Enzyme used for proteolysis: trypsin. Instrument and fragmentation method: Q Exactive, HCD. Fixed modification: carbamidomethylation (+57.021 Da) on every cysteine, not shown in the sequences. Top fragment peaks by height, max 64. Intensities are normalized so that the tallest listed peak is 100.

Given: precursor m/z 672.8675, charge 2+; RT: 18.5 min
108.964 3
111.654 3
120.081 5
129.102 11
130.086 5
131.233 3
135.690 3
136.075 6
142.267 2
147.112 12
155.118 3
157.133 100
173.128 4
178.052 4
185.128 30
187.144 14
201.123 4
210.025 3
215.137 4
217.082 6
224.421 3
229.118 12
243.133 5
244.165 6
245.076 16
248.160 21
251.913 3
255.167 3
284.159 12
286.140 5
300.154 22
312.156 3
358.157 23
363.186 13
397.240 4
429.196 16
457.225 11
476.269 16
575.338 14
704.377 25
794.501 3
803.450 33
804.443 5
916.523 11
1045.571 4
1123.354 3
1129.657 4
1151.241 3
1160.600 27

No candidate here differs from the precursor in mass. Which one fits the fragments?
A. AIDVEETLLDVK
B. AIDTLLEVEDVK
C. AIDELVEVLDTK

Best fit: C
The matched b and y ions number 5 for A, 5 for B and 13 for C.

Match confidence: firm
Marked peaks:
ion	m/z
y1-H2O	129.102
y1-NH3	130.086
y1	147.112
a2	157.133
b2	185.128
internal ID-CO	201.123
internal EL-CO	215.137
internal DT	217.082
internal ID	229.118
internal EL	243.133
internal DE	245.076
y2	248.160
b3	300.154
internal IDE	358.157
y3	363.186
b4	429.196
internal DELV	457.225
y4	476.269
y5	575.338
y6	704.377
y7	803.450
y8	916.523
y9	1045.571
y10	1160.600